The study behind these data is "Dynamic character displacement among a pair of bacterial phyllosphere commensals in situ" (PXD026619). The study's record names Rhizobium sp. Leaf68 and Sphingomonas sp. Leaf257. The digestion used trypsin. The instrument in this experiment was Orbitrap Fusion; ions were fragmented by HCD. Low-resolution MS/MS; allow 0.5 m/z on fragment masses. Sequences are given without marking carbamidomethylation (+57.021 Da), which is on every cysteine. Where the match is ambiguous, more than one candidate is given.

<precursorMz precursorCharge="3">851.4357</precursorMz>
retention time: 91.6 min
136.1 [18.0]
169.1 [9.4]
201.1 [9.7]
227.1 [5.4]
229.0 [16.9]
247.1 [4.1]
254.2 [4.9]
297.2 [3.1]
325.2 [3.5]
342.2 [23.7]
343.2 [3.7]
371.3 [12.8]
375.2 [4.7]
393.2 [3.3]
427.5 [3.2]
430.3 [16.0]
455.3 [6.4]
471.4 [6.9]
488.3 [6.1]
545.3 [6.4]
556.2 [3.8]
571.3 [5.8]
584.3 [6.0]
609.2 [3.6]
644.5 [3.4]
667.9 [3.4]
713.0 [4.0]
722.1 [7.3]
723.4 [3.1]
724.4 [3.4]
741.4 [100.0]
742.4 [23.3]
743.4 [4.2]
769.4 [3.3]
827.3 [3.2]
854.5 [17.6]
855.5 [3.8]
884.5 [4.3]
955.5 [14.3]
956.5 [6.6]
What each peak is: imm Y (136.1); a2 (201.1); b2 (229.0); y2-H2O (254.2); b3 (342.2); y7++ (371.3); y4 (430.3); b4 (455.3); y5 (545.3); b5 (584.3); y6 (644.5); y14-H2O++ (713.0); y14++ (722.1); y7-H2O (723.4); y7-NH3 (724.4); y7 (741.4); y7 isotope (742.4); b7 (827.3); y8 (854.5); y8 isotope (855.5); b8 (884.5); y9 (955.5); y9 isotope (956.5)
ID: DILLEDQGPEPVGAYTLPVDTGPR (almost certain)
Calculated monoisotopic mass: 2551.2806 Da
Error: +1.8 ppm
Bonds covered: 13 of 23
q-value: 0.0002
Neutral mass: 2551.285 Da